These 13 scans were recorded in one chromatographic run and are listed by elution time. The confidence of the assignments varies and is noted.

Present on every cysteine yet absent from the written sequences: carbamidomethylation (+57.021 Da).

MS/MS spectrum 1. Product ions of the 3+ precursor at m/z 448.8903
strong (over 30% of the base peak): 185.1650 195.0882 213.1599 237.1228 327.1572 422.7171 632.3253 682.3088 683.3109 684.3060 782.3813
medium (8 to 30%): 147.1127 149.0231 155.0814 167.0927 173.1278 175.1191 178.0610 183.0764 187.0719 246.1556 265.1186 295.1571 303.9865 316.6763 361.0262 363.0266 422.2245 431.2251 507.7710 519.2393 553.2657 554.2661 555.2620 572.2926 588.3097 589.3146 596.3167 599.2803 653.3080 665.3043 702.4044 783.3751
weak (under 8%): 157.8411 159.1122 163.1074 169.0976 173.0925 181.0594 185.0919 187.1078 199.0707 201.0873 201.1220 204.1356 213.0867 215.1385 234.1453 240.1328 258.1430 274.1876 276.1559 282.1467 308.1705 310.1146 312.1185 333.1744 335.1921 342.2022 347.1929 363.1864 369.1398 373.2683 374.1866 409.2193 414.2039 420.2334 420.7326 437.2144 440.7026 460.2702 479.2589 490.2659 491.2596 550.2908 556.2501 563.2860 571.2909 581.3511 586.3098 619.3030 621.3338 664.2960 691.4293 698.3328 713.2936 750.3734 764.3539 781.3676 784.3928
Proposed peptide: EAEGLPDRTEAR with an M+1 precursor
Est. probability: 99%
Molecular formula: C54H90N18O22; Bond coverage: 8 of 11; Protein: Microtubule associated protein 1A (MAP1A, A0A3Q1M9Z4); Residues: 860-871
Fragment annotation: y7 2+ at 422.7171, y9 2+ at 507.7710, y10 2+ at 572.2926, y2 at 246.1556, y1 at 175.1191, y5 2+ at 316.6763, b2-H2O at 183.0764, y10-H2O 2+ at 563.2860, y7-NH3 2+ at 414.2039, a2 at 173.0925, y8 2+ at 479.2589, b4-H2O at 369.1398, y6 2+ at 374.1866, b3-H2O at 312.1185, b2 at 201.0873

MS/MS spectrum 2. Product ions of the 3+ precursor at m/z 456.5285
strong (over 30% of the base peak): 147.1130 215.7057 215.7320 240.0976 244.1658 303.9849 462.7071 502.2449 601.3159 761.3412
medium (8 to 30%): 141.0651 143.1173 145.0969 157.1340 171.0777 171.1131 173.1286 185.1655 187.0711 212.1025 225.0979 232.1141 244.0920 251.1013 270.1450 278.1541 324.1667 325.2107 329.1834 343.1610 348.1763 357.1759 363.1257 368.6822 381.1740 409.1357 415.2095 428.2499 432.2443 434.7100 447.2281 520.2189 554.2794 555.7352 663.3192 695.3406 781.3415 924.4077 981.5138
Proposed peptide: EQADYCVSHMK
Est. probability: 99%
Molecular formula: C56H86N16O20S2; Bond coverage: 9 of 10; Protein: Spectrin alpha chain, non-erythrocytic 1 (SPTAN1, A0A3Q1N827); Residues: 2462-2472
Fragment annotation: b2-H2O at 240.0976, y4 at 502.2449, y5 at 601.3159, y6 at 761.3412, y7 2+ at 462.7071, y1 at 147.1130, y2 at 278.1541, y9 2+ at 555.7352, y6 2+ at 381.1740, internal-VSH at 324.1667, y7 at 924.4077, y8 2+ at 520.2189, y3 at 415.2095

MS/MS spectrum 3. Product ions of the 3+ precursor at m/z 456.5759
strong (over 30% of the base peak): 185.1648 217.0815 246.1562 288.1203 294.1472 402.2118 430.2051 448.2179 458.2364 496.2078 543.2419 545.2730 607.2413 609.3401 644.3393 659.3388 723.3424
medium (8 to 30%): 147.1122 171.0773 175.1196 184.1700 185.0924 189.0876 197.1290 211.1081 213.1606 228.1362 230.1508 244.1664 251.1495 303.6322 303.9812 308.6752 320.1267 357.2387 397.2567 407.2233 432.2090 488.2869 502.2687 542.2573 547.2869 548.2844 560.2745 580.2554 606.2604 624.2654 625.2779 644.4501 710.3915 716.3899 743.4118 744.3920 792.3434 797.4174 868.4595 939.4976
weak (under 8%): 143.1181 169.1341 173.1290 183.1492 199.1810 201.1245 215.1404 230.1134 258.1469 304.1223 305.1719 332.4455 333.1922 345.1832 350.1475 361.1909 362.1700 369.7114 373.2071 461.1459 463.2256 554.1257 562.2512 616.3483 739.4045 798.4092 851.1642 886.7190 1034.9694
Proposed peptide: VISEAASTPDHLK
Est. probability: 90%
Molecular formula: C59H98N16O21; Bond coverage: 8 of 12; Protein: Oxidation resistance protein 1 (OXR1, A5PKL1); Residues: 384-396; Specificity: one end was not made by the enzyme
Fragment annotation: a2 at 185.1648, y5 at 609.3401, y1 at 147.1122, y7 at 797.4174, y9 at 939.4976, y8 at 868.4595, y3 at 397.2567, b2 at 213.1606, y6 at 710.3915, y5 2+ at 305.1719

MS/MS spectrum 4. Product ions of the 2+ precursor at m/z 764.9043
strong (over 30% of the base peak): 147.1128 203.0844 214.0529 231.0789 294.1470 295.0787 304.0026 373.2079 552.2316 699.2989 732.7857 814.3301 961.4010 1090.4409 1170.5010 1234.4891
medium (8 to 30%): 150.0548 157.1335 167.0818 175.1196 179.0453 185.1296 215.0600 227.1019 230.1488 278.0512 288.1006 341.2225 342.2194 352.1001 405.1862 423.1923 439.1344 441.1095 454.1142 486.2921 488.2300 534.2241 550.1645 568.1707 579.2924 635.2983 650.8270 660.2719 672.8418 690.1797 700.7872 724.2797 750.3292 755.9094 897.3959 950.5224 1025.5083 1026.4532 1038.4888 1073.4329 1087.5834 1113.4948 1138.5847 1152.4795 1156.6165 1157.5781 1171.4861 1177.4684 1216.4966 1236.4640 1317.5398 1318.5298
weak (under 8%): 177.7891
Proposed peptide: ALAADHTVYTLPEK
Est. probability: 65%
Fragment annotation: y3 at 373.2079, y1 at 147.1128, y12 2+ at 672.8418, b11-H2O at 1138.5847, b2 at 185.1296, b10-H2O at 1025.5083, a2 at 157.1335, b11 at 1156.6165, y4 at 486.2921, y8 at 950.5224, precursor-H2O 2+ at 755.9094, b6 at 579.2924, y9 at 1087.5834

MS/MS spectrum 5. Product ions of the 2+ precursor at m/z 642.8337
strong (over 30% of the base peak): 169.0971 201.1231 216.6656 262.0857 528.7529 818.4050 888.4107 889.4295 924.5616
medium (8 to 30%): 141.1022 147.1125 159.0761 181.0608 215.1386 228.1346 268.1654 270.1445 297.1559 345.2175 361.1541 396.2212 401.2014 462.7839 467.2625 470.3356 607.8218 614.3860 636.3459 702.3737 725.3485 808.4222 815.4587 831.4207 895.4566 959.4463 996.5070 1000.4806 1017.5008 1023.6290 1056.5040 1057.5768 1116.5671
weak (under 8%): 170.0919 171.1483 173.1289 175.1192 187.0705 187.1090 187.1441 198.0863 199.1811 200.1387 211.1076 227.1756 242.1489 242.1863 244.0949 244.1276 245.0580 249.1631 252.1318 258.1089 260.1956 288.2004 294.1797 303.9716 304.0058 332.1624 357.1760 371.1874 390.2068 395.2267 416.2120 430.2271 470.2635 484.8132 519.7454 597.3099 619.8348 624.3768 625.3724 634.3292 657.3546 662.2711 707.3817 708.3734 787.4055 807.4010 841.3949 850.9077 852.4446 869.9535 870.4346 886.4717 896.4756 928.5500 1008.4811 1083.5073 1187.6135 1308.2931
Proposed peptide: PAVQAPWSTAEK
Est. probability: 98%
Molecular formula: C58H89N15O18; Bond coverage: 6 of 11; Protein: Intersectin-1 (ITSN1, A0A3Q1LQU1); Residues: 718-729
Fragment annotation: b2 at 169.0971, y7 at 818.4050, a2 at 141.1022, b3 at 268.1654, y1 at 147.1125, y10 at 1116.5671, internal-QAP at 297.1559, y9 at 1017.5008, b5 at 467.2625, y9-NH3 at 1000.4806, b4 at 396.2212, y4-H2O at 430.2271, y11 at 1187.6135

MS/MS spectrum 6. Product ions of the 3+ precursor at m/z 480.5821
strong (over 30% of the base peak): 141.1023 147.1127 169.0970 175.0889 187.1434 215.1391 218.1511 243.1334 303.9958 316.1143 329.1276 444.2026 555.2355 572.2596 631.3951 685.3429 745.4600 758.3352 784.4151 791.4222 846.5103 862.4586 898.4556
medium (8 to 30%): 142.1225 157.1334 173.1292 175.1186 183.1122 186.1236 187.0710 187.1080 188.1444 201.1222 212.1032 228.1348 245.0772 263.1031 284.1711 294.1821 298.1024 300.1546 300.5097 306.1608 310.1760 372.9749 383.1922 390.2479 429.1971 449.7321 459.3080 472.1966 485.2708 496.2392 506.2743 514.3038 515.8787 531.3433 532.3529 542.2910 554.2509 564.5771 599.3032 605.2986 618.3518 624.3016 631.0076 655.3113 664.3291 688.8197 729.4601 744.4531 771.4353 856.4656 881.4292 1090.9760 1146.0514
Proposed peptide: IEDAINVLQCHK
Est. probability: 99%
Molecular formula: C61H102N18O20S; Bond coverage: 9 of 11; Protein: Diphosphoinositol polyphosphate phosphohydrolase 1 (NUDT3, A2VE79); Residues: 122-133
Fragment annotation: y5 at 685.3429, a2 at 215.1391, y7 at 898.4556, y1 at 147.1127, internal-EDA at 316.1143, y3 at 444.2026, b2 at 243.1334, y6 at 784.4151, y4-NH3 at 555.2355, y4 at 572.2596, y10 2+ at 599.3032, y8 2+ at 506.2743, b4 at 429.1971, y7 2+ at 449.7321, y7-NH3 at 881.4292, y2 at 284.1711, y4-H2O at 554.2509, internal-EDA-H2O at 298.1024, y11-NH3 2+ at 655.3113, internal-DAI at 300.1546

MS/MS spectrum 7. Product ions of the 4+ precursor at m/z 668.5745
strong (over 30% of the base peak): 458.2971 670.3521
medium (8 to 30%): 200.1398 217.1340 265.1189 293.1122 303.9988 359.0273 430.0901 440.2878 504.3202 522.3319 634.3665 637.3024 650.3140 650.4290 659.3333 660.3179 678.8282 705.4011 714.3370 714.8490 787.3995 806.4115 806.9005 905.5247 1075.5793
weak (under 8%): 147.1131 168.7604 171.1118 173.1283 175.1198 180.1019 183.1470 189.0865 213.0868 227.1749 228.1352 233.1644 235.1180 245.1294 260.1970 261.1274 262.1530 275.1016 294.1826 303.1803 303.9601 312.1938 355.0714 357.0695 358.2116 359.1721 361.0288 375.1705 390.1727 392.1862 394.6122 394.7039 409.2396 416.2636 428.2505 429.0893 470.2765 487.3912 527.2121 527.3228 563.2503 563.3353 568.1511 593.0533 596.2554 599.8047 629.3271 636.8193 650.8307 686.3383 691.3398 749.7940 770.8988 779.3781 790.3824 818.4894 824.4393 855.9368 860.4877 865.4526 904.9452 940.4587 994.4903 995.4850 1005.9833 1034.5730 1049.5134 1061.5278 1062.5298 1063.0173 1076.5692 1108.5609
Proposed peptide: TSNPFLMAAQESKTDYVTTDHVSK with an M+1 precursor
Est. probability: 85%
Molecular formula: C115H180N30O41S; Bond coverage: 11 of 23; Protein: Reticulon (RTN4, F1N405); Residues: 522-545
Fragment annotation: y7 at 787.3995, y18 2+ at 1005.9833, y16 2+ at 904.9452, y1 at 147.1131, y17 2+ at 940.4587, y9 at 1049.5134, y6 at 686.3383, y19 2+ at 1062.5298, b10 at 1061.5278, y4 at 470.2765, b2 at 189.0865

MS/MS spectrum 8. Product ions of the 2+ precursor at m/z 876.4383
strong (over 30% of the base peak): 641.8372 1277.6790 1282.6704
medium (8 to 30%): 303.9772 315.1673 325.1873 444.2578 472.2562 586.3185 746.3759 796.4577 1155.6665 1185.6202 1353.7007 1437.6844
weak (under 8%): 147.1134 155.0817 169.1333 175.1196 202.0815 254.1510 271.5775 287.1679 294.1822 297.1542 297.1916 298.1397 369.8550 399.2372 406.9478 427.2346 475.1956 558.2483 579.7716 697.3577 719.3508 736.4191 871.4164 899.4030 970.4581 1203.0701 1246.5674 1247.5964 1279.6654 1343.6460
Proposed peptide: NSLCPSSGNVITN[+0.9840]LFK
Est. probability: 65%
Alternatives: NSLCPSSGN[+0.9840]VITNLFK (5%)
The doubt is over which residue is modified.
Fragment annotation, taking the likeliest candidate: y12 at 1277.6790, b3 at 315.1673, y13 at 1437.6844, b2 at 202.0815, b3-NH3 at 298.1397, b3-H2O at 297.1542, b4 at 475.1956, y6 at 736.4191, y13 2+ at 719.3508, y2 at 294.1822, y1 at 147.1134, a3 at 287.1679

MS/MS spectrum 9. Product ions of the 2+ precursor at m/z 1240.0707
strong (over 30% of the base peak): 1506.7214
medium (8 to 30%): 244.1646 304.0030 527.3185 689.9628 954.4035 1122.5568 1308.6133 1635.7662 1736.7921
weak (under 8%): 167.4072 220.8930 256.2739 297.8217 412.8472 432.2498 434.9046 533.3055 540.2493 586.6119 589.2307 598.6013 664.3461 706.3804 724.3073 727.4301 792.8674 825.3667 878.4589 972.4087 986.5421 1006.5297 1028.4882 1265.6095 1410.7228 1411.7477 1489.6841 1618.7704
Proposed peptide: FASYCLTEPGSGSDAASLMTSAVR with an M+1 precursor
Est. probability: 90%
Molecular formula: C104H164N28O38S2; Bond coverage: 8 of 23; Protein: Isobutyryl-CoA dehydrogenase, mitochondrial (ACAD8, Q0NXR6); Residues: 156-179
Fragment annotation: y16 at 1506.7214, y17 at 1635.7662, b8-H2O at 954.4035, y18 at 1736.7921, b7-H2O at 825.3667, y10 at 1006.5297, y13 at 1265.6095, b8 at 972.4087, y6 at 664.3461, y16-NH3 at 1489.6841, y5 at 533.3055, b6-H2O at 724.3073, y4 at 432.2498

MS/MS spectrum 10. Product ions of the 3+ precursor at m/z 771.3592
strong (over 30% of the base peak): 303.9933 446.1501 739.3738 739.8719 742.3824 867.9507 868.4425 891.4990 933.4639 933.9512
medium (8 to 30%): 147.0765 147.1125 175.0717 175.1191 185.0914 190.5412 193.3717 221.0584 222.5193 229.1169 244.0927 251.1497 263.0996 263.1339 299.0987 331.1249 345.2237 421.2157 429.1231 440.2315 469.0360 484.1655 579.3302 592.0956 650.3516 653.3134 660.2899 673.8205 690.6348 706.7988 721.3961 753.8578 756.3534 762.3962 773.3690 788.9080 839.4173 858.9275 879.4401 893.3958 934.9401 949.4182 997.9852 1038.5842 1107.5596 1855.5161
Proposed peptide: DSNEMGTVLEQLDHPGQDLGR with an M+1 precursor
Est. probability: 99%
Molecular formula: C94H151N29O37S; Bond coverage: 11 of 20; Protein: Protocadherin 17 (PCDH17, A0A3Q1LYJ3); Residues: 1112-1132
Fragment annotation: y16 2+ at 867.9507, y13 2+ iso1 at 739.8719, y17 2+ at 933.4639, y13 2+ at 739.3738, y7 at 742.3824, b4 at 446.1501, y8 at 879.4401, y14 2+ at 788.9080, y1 at 175.1191, y15 2+ at 839.4173, y18 2+ at 997.9852, y10 at 1107.5596, y16-H2O 2+ at 858.9275, y3 at 345.2237, internal-SNE at 331.1249, b3-H2O at 299.0987, y12-H2O 2+ at 673.8205, b4-NH3 at 429.1231, a2 at 175.0717, y8 2+ at 440.2315

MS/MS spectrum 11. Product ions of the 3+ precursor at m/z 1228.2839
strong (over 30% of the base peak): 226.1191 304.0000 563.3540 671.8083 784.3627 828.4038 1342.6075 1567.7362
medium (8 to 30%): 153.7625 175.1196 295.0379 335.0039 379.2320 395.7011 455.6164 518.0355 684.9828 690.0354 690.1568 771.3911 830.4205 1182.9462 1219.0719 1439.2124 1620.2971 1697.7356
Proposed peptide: IAPAPIPTDAEGLLQQQQLEPQPECQGPVEAEAR with an M+2 precursor
Est. probability: 60%
Fragment annotation: y14 at 1567.7362, y14 2+ at 784.3627, y12 2+ at 671.8083, y12 at 1342.6075, b6 at 563.3540, internal-PQ at 226.1191, internal-PAPI at 379.2320, y7 at 771.3911, y1 at 175.1196

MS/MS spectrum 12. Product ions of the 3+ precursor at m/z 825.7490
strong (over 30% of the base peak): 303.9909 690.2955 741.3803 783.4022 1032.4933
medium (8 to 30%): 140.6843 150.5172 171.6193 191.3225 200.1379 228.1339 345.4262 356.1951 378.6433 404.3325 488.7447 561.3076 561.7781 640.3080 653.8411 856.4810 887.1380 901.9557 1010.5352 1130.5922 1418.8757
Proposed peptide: NLQPDTPVDINQENIPSFGTFK with an M+1 precursor
Est. probability: 60%
Fragment annotation: y7 at 783.4022, b3 at 356.1951, y9 at 1010.5352, y10-NH3 2+ at 561.7781, b2 at 228.1339, a2 at 200.1379

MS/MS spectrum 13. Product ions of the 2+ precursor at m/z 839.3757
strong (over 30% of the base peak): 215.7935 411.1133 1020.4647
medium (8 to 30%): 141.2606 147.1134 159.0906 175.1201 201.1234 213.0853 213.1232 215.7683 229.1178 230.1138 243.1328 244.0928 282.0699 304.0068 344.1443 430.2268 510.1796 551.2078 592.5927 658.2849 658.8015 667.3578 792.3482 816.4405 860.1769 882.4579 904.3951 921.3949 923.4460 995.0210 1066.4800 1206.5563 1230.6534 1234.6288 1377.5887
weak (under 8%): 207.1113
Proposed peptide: DLDQWVEQLN[+0.9840]ECK
Est. probability: 95%
Molecular formula: C71H108N18O27S; Bond coverage: 8 of 12; Protein: Serine/threonine-protein phosphatase 2A catalytic subunit beta isoform (PPP2CB, Q0P594); Residues: 9-21
Fragment annotation: y8 at 1020.4647, a2 at 201.1234, y9 at 1206.5563, y7 at 921.3949, b2 at 229.1178, b5 at 658.2849, y4 at 551.2078, y6 at 792.3482, b3 at 344.1443, y10-H2O 2+ at 658.8015, y1 at 147.1134, Imm-W at 159.0906

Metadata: Organism: Bos taurus. The sample: material: hypothalamic arcuate nucleus. Proteins were subjected to digestion with trypsin. Data were collected with HCD fragmentation on Q Exactive HF.